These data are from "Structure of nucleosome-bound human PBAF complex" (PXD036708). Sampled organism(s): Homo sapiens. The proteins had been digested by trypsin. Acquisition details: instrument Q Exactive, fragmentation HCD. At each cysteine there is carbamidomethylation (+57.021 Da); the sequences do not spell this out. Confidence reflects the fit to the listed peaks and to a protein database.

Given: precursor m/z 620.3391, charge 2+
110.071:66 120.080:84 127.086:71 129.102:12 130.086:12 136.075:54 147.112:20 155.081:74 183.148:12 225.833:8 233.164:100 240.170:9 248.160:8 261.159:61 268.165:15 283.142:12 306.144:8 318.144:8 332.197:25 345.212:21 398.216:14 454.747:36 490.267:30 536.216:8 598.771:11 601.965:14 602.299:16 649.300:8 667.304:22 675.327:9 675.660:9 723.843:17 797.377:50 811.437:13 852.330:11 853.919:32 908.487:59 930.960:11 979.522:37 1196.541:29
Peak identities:
120.080 → imm. F
127.086 → int PG-CO
129.102 → y1-H2O
130.086 → y1-NH3
136.075 → imm. Y
147.112 → y1
155.081 → int PG
233.164 → a2
261.159 → b2
318.144 → int PGY
332.197 → b3
454.747 → y8++
490.267 → y9++
536.216 → int PGYSM
649.300 → int PGYSMI
811.437 → y7
908.487 → y8
979.522 → y9
Proposed sequence: FIAPGYSMIIK
How sure: moderate, 75%
Observed mass: 1238.664 Da